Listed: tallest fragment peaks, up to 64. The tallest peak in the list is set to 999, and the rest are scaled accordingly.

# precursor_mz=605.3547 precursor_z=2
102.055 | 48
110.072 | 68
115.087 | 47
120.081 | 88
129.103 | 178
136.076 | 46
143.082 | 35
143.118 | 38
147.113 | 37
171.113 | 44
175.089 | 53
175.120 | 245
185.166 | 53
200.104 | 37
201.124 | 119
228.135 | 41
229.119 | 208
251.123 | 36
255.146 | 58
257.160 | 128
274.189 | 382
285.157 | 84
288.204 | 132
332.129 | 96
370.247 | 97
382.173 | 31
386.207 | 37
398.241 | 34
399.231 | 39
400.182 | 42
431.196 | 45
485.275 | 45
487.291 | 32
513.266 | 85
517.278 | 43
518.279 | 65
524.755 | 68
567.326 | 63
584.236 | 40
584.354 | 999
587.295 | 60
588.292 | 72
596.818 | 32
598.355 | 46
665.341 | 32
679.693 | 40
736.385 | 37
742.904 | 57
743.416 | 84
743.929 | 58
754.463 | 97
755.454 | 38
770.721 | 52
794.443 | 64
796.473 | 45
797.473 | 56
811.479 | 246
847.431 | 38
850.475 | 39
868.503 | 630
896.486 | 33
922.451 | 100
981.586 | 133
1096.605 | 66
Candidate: LDLGGGIPAQLR (confidence 99%)
Modifications: none
Cleavages seen: 10 of 11
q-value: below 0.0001
Protein match: Glycosyltransferase family 36 (DEACI_2088, A0A8S0WYD3)
Residues whose order the peaks leave open: P8-A9
Peaks accounted for:
175.120 → y1
288.204 → y2
584.354 → y5
754.463 → y7
811.479 → y8
868.503 → y9
981.586 → y10
1096.605 → y11
229.119 → b2
399.231 → b4
513.266 → b6
794.443 → b9
567.326 → y5-NH3
201.124 → a2
485.275 → a6
143.118 → internal LG-CO
171.113 → internal LG
200.104 → internal AQ
228.135 → internal LGG
285.157 → internal LGGG

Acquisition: Sample from Acididesulfobacillus acetoxydans. Experimental condition: strain: DSM 29876; material: cells; medium: anoxic basal medium with glycerol and yeast extract; time: mid-exponential phase; treatment: nitrate as electron acceptor (20 mM nitrate). Protease: trypsin. MS2 spectra: HCD, acquired on Orbitrap Exploris 480.